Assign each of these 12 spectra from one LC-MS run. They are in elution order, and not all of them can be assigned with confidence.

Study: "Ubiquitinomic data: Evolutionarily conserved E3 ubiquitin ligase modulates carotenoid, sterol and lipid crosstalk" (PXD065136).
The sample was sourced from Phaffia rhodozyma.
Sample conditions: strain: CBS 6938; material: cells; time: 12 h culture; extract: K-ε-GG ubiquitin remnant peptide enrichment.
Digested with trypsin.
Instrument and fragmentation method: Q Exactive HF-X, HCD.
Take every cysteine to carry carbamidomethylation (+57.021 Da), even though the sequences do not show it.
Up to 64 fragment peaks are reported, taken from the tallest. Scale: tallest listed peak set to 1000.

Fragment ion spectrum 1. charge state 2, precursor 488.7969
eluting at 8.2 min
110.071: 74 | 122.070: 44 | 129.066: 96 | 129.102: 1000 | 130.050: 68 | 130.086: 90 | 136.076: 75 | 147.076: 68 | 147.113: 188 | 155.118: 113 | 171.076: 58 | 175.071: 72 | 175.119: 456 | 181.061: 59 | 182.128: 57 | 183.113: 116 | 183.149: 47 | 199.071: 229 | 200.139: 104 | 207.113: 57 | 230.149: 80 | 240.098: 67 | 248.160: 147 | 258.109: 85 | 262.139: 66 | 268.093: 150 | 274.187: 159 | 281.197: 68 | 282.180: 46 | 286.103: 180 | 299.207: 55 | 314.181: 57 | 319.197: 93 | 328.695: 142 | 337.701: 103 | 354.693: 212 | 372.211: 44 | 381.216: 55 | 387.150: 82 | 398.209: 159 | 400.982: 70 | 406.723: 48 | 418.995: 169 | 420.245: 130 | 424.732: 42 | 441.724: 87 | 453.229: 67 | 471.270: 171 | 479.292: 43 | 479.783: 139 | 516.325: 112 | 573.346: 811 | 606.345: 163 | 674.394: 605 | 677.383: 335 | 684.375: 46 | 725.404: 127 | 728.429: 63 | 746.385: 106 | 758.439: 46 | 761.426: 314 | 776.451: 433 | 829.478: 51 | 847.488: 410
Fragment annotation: 147.11 = y1, 248.16 = y2, 319.20 = y3, 420.25 = y4, 606.35 = y6, 677.38 = y7, 776.45 = y8, 847.49 = y9, 200.14 = b2, 299.21 = b3, 728.43 = b8, 829.48 = b9, 129.10 = y1-H2O, 130.09 = y1-NH3, 230.15 = y2-H2O, 758.44 = y8-H2O, 182.13 = b2-H2O, 183.11 = b2-NH3, 281.20 = b3-H2O, 282.18 = b3-NH3, 479.29 = parent-H2O²⁺, 479.78 = parent-NH3²⁺
Possible sequences:
- KAVASVTATK picked at isotope +1: 0.99

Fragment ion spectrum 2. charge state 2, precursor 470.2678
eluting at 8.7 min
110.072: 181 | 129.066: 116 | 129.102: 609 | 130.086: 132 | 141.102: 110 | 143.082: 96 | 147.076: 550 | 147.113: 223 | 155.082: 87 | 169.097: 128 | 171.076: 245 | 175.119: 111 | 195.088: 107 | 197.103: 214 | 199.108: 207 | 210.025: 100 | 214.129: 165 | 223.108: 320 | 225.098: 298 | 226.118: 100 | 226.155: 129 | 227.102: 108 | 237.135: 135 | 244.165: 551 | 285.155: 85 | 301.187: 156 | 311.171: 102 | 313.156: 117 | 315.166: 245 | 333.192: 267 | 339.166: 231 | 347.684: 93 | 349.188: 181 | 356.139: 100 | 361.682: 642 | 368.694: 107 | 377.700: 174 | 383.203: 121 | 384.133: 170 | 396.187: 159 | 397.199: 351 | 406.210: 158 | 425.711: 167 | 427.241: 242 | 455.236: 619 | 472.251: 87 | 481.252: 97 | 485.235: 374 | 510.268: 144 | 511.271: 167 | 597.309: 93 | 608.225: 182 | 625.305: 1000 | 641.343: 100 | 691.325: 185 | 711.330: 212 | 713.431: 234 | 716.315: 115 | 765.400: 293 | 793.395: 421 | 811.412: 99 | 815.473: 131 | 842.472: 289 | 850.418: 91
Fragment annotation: 147.11 = y1, 244.17 = y2, 301.19 = y3, 713.43 = y6, 842.47 = y7, 227.10 = b2, 129.10 = y1-H2O, 130.09 = y1-NH3, 226.16 = y2-H2O, 311.17 = b5-H2O²⁺, 199.11 = a2
Possible sequences:
- PEGK[GG]LGPK: 0.80

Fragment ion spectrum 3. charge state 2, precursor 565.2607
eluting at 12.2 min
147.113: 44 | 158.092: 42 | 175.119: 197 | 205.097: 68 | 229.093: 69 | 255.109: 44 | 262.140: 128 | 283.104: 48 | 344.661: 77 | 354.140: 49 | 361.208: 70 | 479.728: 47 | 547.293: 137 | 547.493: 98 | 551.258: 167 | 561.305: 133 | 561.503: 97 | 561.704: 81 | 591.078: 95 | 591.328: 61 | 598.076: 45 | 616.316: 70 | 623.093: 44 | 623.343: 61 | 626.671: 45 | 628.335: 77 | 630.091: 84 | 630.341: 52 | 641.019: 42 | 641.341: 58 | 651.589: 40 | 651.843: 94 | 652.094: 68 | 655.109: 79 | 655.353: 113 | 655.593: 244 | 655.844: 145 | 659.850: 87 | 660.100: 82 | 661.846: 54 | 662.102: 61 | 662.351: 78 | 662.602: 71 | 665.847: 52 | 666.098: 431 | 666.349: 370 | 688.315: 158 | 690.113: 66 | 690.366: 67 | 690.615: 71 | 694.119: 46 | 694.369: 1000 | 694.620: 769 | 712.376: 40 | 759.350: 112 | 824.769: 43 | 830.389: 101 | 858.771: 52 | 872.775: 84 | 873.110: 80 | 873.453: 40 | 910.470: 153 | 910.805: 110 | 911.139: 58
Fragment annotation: 175.12 = y1, 551.26 = y5, 688.32 = y6, 344.66 = y6²⁺, 759.35 = y7, 830.39 = y8, 479.73 = y10²⁺, 229.09 = b3, 158.09 = y1-NH3, 283.10 = b4-NH3, 354.14 = b5-NH3
Possible sequences:
- GNGAAAHGGFDR: 0.90

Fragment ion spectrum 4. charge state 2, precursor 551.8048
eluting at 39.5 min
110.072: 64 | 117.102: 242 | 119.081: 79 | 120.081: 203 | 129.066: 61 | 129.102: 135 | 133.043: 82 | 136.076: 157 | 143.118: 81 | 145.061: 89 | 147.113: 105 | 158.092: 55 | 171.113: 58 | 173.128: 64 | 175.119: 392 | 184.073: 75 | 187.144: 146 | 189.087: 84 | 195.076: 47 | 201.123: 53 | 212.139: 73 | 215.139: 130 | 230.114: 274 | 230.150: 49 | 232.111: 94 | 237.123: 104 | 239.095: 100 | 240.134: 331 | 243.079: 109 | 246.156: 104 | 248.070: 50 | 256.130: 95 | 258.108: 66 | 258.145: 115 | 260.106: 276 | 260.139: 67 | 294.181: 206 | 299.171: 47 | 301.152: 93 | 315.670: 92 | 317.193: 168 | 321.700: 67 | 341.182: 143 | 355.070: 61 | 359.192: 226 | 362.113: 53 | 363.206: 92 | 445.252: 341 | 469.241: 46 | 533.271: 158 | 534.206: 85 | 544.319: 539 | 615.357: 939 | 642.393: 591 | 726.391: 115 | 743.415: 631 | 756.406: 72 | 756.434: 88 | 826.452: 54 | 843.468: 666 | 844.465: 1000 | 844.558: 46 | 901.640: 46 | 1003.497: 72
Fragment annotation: 175.12 = y1, 246.16 = y2, 317.19 = y3, 445.25 = y4, 544.32 = y5, 615.36 = y6, 743.42 = y7, 844.47 = y8, 145.06 = b2, 258.15 = b3, 359.19 = b4, 158.09 = y1-NH3, 726.39 = y7-NH3, 826.45 = y8-H2O, 240.13 = b3-H2O, 341.18 = b4-H2O, 469.24 = b5-H2O, 230.15 = a3, 143.12 = int. AV-CO, 171.11 = int. AV, 173.13 = int. SI-CO, 187.14 = int. IT-CO, 201.12 = int. SI, 215.14 = int. IT, 230.11 = int. TQ, 299.17 = int. QAV, 301.15 = int. TQA
Possible sequences:
- GSITQAVQAAR picked at isotope +1: 0.99

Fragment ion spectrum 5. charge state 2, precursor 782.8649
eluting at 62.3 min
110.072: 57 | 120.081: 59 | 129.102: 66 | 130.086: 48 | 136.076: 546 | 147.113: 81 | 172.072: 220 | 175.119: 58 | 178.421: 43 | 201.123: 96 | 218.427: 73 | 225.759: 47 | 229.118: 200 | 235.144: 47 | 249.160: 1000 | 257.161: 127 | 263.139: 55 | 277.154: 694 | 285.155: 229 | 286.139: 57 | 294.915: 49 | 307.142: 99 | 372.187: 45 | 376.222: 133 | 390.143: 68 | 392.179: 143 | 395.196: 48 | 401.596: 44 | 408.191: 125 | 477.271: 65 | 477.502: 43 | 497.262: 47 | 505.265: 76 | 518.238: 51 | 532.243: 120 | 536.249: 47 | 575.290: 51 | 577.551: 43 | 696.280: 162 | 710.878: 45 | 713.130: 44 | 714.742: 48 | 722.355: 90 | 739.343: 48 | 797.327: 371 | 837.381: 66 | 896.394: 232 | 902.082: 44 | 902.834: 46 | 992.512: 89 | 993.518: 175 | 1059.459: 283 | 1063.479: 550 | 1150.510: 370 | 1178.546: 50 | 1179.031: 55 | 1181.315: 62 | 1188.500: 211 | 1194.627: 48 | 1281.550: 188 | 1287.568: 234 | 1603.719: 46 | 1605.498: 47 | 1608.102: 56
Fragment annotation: 147.11 = y1, 307.14 = y2, 408.19 = y3, 536.25 = y4, 696.28 = y5, 797.33 = y6, 896.39 = y7, 1059.46 = y8, 1188.50 = y9, 1287.57 = y10, 277.15 = b2, 376.22 = b3, 505.27 = b4, 129.10 = y1-H2O, 130.09 = y1-NH3, 518.24 = y4-H2O, 249.16 = a2, 477.27 = a4, 201.12 = int. VT, 229.12 = int. VE, 235.14 = int. YV-CO, 263.14 = int. YV, 390.14 = int. TCQ, 392.18 = int. VEY, 136.08 = immonium Y
Possible sequences:
- YIVEYVTCQTCK picked at isotope +1: 0.99

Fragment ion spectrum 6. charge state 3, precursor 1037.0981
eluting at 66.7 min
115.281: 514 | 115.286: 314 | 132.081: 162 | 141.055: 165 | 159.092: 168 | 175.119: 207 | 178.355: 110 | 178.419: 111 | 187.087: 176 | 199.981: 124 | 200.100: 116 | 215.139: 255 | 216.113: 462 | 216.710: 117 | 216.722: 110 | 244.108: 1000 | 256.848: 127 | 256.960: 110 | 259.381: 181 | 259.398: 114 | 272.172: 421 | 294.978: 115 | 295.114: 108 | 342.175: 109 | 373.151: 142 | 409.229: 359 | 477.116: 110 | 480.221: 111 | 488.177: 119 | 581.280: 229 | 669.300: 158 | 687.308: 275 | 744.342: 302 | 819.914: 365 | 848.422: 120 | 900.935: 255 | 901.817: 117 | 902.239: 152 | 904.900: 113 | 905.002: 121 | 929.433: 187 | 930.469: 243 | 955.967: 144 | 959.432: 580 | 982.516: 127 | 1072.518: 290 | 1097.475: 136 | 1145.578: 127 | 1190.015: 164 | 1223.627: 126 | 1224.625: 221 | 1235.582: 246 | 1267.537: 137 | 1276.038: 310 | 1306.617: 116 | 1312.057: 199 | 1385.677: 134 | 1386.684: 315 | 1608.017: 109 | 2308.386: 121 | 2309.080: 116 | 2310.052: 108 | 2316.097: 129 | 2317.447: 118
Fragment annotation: 175.12 = y1, 272.17 = y2, 409.23 = y3, 581.28 = y5, 744.34 = y6, 959.43 = y8, 480.22 = y8²⁺, 1072.52 = y9, 1235.58 = y10, 1306.62 = y11, 1097.48 = y19²⁺, 1190.02 = y21²⁺, 1276.04 = y23²⁺, 244.11 = b2, 373.15 = b3, 488.18 = b4, 1267.54 = y23-NH3²⁺, 216.11 = a2, 159.09 = immonium W
Possible sequences:
- GWEDAGN[Deamidated]GQNDEESANQAYISQYGDHPR: 0.90

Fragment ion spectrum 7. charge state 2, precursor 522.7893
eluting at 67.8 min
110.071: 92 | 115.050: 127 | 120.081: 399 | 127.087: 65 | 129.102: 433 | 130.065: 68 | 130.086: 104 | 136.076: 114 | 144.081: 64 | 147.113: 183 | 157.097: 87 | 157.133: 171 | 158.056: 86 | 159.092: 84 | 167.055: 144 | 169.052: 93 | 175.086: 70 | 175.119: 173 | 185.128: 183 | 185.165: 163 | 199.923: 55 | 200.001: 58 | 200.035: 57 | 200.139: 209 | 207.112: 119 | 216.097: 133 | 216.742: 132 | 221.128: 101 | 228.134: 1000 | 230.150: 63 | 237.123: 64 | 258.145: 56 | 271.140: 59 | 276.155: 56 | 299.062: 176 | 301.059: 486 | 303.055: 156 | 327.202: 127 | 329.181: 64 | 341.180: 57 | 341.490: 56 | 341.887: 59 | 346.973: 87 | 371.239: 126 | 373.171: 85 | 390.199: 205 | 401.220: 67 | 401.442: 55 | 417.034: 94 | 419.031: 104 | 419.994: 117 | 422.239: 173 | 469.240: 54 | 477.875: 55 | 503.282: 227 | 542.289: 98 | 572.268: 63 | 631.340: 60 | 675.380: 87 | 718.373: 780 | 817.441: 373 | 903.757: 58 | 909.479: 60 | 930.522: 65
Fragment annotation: 147.11 = y1, 276.16 = y2, 390.20 = y3, 503.28 = y4, 631.34 = y5, 718.37 = y6, 817.44 = y7, 930.52 = y8, 115.05 = b1, 228.13 = b2, 327.20 = b3, 542.29 = b5, 129.10 = y1-H2O, 130.09 = y1-NH3, 258.15 = y2-H2O, 373.17 = y3-NH3, 200.14 = a2, 216.10 = int. SQ, 329.18 = int. SQL
Possible sequences:
- [Carbamyl]-ALVSQLNEK: 0.90

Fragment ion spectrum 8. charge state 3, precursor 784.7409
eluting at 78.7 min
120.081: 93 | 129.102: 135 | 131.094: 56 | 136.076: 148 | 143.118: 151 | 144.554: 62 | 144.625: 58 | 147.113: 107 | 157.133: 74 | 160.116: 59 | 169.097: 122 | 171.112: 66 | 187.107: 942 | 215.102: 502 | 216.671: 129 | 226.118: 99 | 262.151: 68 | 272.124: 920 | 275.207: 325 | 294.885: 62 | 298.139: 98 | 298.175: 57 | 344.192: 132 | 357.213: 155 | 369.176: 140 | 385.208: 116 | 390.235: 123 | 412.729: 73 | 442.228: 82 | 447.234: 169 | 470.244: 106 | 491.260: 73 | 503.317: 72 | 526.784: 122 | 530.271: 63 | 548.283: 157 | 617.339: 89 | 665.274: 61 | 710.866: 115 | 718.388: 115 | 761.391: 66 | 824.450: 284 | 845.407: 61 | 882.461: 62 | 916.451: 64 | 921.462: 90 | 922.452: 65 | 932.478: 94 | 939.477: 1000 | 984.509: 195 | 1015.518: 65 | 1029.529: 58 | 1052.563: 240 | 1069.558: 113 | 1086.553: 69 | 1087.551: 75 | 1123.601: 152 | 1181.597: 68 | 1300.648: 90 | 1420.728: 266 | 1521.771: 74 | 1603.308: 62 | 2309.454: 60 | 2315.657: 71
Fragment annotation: 147.11 = y1, 275.21 = y2, 390.24 = y3, 503.32 = y4, 824.45 = y7, 412.73 = y7²⁺, 939.48 = y8, 470.24 = y8²⁺, 1052.56 = y9, 526.78 = y9²⁺, 1123.60 = y10, 1420.73 = y13, 710.87 = y13²⁺, 1521.77 = y14, 761.39 = y14²⁺, 882.46 = y15²⁺, 984.51 = y17²⁺, 1069.56 = y19²⁺, 215.10 = b2, 272.12 = b3, 385.21 = b4, 442.23 = b5, 932.48 = b8, 1029.53 = b9, 1300.65 = b12, 129.10 = y1-H2O, 921.46 = y8-H2O, 922.45 = y8-NH3, 916.45 = b17-H2O²⁺, 187.11 = a2, 357.21 = a4, 143.12 = int. GL-CO, 169.10 = int. PA, 171.11 = int. GL, 298.14 = int. PAE, 344.19 = int. K[GG]T, 369.18 = int. PAEA, 447.23 = int. GFK[GG], 491.26 = int. FK[GG]T, 548.28 = int. GFK[GG]T, 120.08 = immonium F, 136.08 = immonium Y
Possible sequences:
- DVGLGFK[GG]TPAEAIN[Deamidated]GTYIDKK: 0.90

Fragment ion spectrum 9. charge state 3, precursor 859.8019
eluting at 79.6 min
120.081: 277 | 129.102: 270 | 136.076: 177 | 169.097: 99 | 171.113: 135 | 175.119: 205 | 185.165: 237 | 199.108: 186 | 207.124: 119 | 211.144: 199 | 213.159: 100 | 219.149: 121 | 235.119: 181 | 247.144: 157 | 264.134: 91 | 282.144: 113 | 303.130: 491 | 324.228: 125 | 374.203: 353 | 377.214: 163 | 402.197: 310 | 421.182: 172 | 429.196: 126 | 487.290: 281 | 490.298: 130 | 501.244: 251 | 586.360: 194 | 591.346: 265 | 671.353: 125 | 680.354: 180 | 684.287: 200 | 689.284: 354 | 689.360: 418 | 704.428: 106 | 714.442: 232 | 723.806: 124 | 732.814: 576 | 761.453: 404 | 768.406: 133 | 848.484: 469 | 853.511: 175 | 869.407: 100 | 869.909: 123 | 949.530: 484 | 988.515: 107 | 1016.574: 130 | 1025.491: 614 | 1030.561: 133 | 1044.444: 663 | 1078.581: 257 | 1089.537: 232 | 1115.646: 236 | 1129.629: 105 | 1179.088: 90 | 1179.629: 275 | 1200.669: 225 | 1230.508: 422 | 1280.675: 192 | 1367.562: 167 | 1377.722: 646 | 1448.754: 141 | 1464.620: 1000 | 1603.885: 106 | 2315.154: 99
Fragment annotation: 175.12 = y1, 377.21 = y3, 490.30 = y4, 591.35 = y5, 704.43 = y6, 761.45 = y7, 848.48 = y8, 949.53 = y9, 1078.58 = y10, 1179.63 = y11, 1280.68 = y12, 1377.72 = y13, 689.36 = y13²⁺, 1448.75 = y14, 213.16 = b2, 1030.56 = b8, 1129.63 = b9, 1200.67 = b10, 680.35 = y13-H2O²⁺, 185.17 = a2, 429.20 = int. PTTE, 120.08 = immonium F
Possible sequences:
- LVNNK[GG]TVFVAPTTETSGLTLTTR: 0.99

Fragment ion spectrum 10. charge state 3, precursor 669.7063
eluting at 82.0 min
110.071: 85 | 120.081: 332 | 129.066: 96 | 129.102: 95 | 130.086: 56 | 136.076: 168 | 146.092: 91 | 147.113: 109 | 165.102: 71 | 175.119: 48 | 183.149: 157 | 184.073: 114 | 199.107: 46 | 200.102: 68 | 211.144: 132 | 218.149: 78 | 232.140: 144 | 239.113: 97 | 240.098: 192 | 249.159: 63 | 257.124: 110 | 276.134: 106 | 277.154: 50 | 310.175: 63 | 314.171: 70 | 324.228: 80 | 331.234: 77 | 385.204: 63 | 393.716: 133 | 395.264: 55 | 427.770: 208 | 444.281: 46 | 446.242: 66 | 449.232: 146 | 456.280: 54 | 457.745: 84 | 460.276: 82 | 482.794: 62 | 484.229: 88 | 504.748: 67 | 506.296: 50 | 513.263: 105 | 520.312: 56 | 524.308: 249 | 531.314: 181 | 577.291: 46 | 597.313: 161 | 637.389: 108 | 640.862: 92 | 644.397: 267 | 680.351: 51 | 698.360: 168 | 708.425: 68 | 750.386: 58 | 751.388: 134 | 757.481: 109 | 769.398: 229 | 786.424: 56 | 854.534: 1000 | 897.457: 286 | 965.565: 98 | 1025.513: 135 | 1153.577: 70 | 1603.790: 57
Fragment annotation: 147.11 = y1, 218.15 = y2, 331.23 = y3, 460.28 = y4, 531.31 = y5, 644.40 = y6, 757.48 = y7, 854.53 = y8, 427.77 = y8²⁺, 276.13 = b2, 484.23 = b4, 597.31 = b5, 698.36 = b6, 769.40 = b7, 385.20 = b7²⁺, 897.46 = b8, 449.23 = b8²⁺, 1025.51 = b9, 513.26 = b9²⁺, 1153.58 = b10, 577.29 = b10²⁺, 129.10 = y1-H2O, 130.09 = y1-NH3, 965.57 = y9-NH3, 482.79 = y9-H2O²⁺, 680.35 = b6-H2O, 751.39 = b7-H2O, 504.75 = b9-NH3²⁺, 183.15 = int. PL-CO, 200.10 = int. QA, 211.14 = int. PL, 257.12 = int. QQ, 314.17 = int. LAE, 324.23 = int. PLL, 395.26 = int. PLLA, 524.31 = int. PLLAE, 637.39 = int. PLLAEI, 110.07 = immonium H, 120.08 = immonium F
Possible sequences:
- FQAHLTAQQQPLLAEIAK: 0.99

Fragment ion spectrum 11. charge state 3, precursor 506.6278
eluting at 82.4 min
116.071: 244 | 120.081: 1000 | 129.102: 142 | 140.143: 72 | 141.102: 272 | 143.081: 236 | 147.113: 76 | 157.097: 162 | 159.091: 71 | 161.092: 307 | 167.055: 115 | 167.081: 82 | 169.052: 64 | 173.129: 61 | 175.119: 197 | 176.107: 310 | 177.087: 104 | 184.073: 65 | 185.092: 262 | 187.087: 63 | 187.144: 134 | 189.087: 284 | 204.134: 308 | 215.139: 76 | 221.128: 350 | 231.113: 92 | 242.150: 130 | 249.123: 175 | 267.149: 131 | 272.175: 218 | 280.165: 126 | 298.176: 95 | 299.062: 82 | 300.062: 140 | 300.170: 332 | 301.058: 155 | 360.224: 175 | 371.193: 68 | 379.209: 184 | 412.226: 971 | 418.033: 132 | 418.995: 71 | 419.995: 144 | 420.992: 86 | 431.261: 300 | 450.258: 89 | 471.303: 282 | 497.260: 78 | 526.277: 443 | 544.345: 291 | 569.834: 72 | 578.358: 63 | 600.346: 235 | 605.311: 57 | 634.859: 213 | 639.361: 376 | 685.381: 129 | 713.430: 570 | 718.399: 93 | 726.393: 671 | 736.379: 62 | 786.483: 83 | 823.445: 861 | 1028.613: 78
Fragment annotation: 147.11 = y1, 204.13 = y2, 360.22 = y4, 431.26 = y5, 544.35 = y6, 786.48 = y7, 1028.61 = y9, 249.12 = b2, 129.10 = y1-H2O, 569.83 = y10-H2O²⁺, 231.11 = b2-H2O, 221.13 = a2, 242.15 = int. LAG, 371.19 = int. LQE, 120.08 = immonium F
Possible sequences:
- FTLQELK[GG]LAGVGK: 0.99

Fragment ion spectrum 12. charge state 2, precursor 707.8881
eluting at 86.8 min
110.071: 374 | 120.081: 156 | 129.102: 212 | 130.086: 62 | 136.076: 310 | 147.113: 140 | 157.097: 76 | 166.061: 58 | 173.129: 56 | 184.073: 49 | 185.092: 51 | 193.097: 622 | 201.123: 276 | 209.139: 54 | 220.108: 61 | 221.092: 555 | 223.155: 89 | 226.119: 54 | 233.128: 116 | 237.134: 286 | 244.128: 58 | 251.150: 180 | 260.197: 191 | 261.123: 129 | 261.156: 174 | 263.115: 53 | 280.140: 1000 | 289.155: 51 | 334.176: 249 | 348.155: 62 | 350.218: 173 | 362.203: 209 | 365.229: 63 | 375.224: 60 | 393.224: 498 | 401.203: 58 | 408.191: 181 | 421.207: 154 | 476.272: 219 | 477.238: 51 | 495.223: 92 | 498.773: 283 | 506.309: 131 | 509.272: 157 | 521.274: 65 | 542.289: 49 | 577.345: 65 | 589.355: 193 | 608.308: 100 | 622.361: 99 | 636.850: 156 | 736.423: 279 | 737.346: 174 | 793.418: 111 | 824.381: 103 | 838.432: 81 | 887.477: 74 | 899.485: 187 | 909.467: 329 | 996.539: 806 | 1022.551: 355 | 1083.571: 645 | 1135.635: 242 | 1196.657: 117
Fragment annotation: 147.11 = y1, 261.16 = y2, 362.20 = y3, 509.27 = y4, 622.36 = y5, 838.43 = y7, 909.47 = y8, 1022.55 = y9, 1135.64 = y10, 636.85 = y11²⁺, 280.14 = b2, 393.22 = b3, 506.31 = b4, 577.35 = b5, 793.42 = b7, 129.10 = y1-H2O, 130.09 = y1-NH3, 244.13 = y2-NH3, 365.23 = a3, 401.20 = int. IATD, 110.07 = immonium H, 120.08 = immonium F
Possible sequences:
- [Carbamyl]-VHLIATDIFTNK: 0.90